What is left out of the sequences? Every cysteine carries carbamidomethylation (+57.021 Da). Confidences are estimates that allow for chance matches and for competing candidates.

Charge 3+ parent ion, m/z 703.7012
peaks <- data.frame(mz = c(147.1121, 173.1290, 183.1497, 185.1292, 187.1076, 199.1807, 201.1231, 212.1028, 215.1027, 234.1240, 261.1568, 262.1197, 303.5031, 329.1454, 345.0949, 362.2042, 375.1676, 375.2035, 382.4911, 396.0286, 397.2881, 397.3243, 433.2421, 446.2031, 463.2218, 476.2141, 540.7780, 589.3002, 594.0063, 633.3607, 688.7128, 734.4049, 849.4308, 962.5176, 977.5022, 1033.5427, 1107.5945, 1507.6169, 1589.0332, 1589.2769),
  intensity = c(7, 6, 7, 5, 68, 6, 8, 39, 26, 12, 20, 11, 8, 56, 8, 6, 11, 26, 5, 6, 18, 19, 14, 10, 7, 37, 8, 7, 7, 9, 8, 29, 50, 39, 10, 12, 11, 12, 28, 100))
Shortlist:
- DVNFIIPNYALDTSLATNK | high, 99%
Elemental formula: C95H149N23O31
Calculated monoisotopic mass: 2108.0790 Da
Error: +1.3 ppm
Share of listed intensity explained: 66%
Cleavages seen: 13 of 18
Protein match: CS domain-containing protein (A0A3Q0KMU1)
Precursor neutral mass: 2108.082 Da
Residues the ladder does not order: D1-V2, I6-Y9, S14-L15
Peaks accounted for:
* 147.11 = y1
* 173.13 = internal-SL-CO
* 185.13 = internal-AL
* 187.11 = a2
* 201.12 = internal-SL
* 212.10 = internal-PN
* 215.10 = b2
* 234.12 = internal-NF-CO
* 261.16 = y2
* 262.12 = internal-NF
* 329.15 = b3
* 362.20 = y3
* 375.17 = internal-PNY
* 375.20 = internal-NFI
* 433.24 = y4
* 446.20 = internal-PNYA
* 463.22 = internal-YALD
* 476.21 = b4
* 589.30 = b5
* 633.36 = y6
* 734.40 = y7
* 849.43 = y8
* 962.52 = y9
* 1033.54 = y10

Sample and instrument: In terms of species, the sample is from Schistosoma mansoni. The digesting enzyme was trypsin.